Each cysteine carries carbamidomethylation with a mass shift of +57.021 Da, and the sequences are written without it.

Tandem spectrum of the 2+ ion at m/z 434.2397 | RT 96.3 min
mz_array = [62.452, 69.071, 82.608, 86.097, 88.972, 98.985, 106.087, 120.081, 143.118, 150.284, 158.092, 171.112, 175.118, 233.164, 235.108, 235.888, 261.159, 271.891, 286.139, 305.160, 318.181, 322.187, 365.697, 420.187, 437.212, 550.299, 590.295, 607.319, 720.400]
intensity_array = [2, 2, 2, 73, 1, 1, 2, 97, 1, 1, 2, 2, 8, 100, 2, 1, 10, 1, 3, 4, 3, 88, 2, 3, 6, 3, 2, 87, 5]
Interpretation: FIGIDFR
How sure: very strong
Molecular formula: C42H62N10O10
Calculated monoisotopic mass: 866.4650 Da
Precursor error: -0.2 ppm
Share of listed intensity explained: 97%
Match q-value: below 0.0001
Source protein: Hydrolase (BATR1942_03085, A0ABN3Z6U3)
Position in protein: 51-57
Species: Bacillus atrophaeus
Observed mass: 866.465 Da
Peak labels: 86.097 immonium L/I | 120.081 immonium F | 143.118 IG-CO internal | 158.092 y1-NH3 | 171.112 IG internal | 175.118 y1 | 233.164 a2 | 261.159 b2 | 286.139 GID internal | 305.160 y2-NH3 | 318.181 b3 | 322.187 y2 | 420.187 y3-NH3 | 437.212 y3 | 550.299 y4 | 590.295 y5-NH3 | 607.319 y5 | 720.400 y6

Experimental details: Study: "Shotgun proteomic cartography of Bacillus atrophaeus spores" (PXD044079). The sample derives from Bacillus atrophaeus ATCC 9372. Conditions of this sample: strain: ATCC 9372; material: spores; extract: SDS-PAGE single band, trypsin digest. Digestion protease: trypsin. Spectra from Q Exactive HF.